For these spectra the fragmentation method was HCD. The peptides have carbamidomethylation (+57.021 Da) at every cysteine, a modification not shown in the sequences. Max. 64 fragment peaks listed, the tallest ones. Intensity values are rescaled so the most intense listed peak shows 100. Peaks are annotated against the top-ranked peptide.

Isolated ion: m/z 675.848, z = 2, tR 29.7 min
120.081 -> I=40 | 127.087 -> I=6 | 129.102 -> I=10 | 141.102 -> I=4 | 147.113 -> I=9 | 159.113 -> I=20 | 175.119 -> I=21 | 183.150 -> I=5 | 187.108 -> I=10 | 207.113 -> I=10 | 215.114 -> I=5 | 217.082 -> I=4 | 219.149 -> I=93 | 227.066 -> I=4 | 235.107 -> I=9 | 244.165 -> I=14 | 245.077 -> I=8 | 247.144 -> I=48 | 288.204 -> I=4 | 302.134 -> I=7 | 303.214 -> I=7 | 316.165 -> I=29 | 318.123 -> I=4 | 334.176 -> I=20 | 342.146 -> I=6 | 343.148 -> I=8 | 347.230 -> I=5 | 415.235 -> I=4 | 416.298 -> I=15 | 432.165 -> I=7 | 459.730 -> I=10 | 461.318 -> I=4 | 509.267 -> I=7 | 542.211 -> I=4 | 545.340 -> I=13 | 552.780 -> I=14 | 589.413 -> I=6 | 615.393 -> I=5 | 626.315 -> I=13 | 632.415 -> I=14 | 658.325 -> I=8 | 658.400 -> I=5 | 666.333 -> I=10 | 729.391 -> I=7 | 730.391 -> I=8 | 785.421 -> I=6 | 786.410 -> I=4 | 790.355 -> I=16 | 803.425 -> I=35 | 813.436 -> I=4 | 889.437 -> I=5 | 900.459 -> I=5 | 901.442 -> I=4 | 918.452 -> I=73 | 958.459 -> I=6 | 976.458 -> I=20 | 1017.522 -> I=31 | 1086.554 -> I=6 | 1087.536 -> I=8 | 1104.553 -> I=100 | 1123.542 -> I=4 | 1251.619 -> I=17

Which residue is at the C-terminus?
Lysine, i.e. K.

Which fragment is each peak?
147.113: y1+, 303.214: y2+, 416.298: y3+, 545.340: y4+, 803.425: y6+, 918.452: y7+, 459.730: y7++, 1017.522: y8+, 509.267: y8++, 1104.553: y9+, 552.780: y9++, 1251.619: y10+, 626.315: y10++, 247.144: b2+, 334.176: b3+, 129.102: y1-H2O+, 785.421: y6-H2O+, 316.165: b3-H2O+, 415.235: b4-H2O+, 219.149: a2+, 159.113: int SV-CO, 187.108: int SV, 207.113: int FS-CO, 217.082: int DE-CO, 227.066: int DE-H2O, 235.107: int FS, 245.077: int DE, 302.134: int SVD, 120.081: imm F

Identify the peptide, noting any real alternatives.
VFSVDEEELRK, secure, 99%